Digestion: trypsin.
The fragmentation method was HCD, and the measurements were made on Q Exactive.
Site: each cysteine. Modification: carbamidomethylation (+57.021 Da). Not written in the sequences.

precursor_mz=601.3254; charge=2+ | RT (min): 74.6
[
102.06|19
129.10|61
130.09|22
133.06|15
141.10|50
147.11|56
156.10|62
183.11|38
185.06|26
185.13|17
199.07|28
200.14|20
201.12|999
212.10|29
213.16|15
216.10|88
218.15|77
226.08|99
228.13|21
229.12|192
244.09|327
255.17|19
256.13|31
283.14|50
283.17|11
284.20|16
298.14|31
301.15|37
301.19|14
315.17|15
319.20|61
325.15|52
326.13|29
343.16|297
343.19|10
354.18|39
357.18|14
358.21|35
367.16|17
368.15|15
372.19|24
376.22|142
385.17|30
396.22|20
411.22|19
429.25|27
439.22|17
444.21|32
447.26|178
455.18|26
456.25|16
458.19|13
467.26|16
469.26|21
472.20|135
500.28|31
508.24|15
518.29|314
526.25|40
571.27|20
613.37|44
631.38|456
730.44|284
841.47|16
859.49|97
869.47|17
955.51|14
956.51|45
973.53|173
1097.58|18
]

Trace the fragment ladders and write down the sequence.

For the precursor at m/z 601.3254 in charge state 2+, the neutral mass is 1200.636 Da.

The y ions, taken from the C-terminus, build up from water plus a proton (19.018):
y1 147.11: +128.09 = K
y2 218.15: +71.04 = A
y3 319.20: +101.05 = T
y4 376.22: +57.02 = G
y5 447.26: +71.04 = A
y6 518.29: +71.03 = A
y7 631.38: +113.09 = L/I
y8 730.44: +99.06 = V
y9 859.49: +129.05 = E
y10 973.53: +114.04 = N
From the last y ion to the intact peptide (MH+): 228.11 = possibly D + L/I, or E + V (order not shown)

b series from the N-terminal end, starting value H+ (1.007):
b2 229.12: +228.11 = possibly D + L/I, or E + V, or M + P (order not shown)
b3 343.16: +114.04 = N
b4 472.20: +129.04 = E
b5 571.27: +99.07 = V

These singly charged ions give only part of the sequence: [gap 228.11]NEVLAAGTAK. Any L could be I.

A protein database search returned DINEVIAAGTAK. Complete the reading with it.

- DI: calculated 228.111, observed 228.11
The peptide's calculated mass is 1200.635 Da.

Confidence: 99%
Peak identities: 147.11: y1+, 218.15: y2+, 319.20: y3+, 376.22: y4+, 447.26: y5+, 518.29: y6+, 631.38: y7+, 730.44: y8+, 859.49: y9+, 973.53: y10+, 229.12: b2+, 343.16: b3+, 472.20: b4+, 571.27: b5+, 129.10: y1-H2O+, 130.09: y1-NH3+, 200.14: y2-H2O+, 301.19: y3-H2O+, 358.21: y4-H2O+, 429.25: y5-H2O+, 500.28: y6-H2O+, 613.37: y7-H2O+, 841.47: y9-H2O+, 955.51: y10-H2O+, 956.51: y10-NH3+, 325.15: b3-H2O+, 326.13: b3-NH3+, 455.18: b4-NH3+, 201.12: a2+, 315.17: a3+, 444.21: a4+, 185.13: int(IA), 213.16: int(VI), 216.10: int(NE-CO), 226.08: int(NE-H2O), 228.13: int(IN), 244.09: int(NE), 284.20: int(VIA), 301.15: int(AAGT), 357.18: int(INE), 456.25: int(INEV), 102.06: immonium E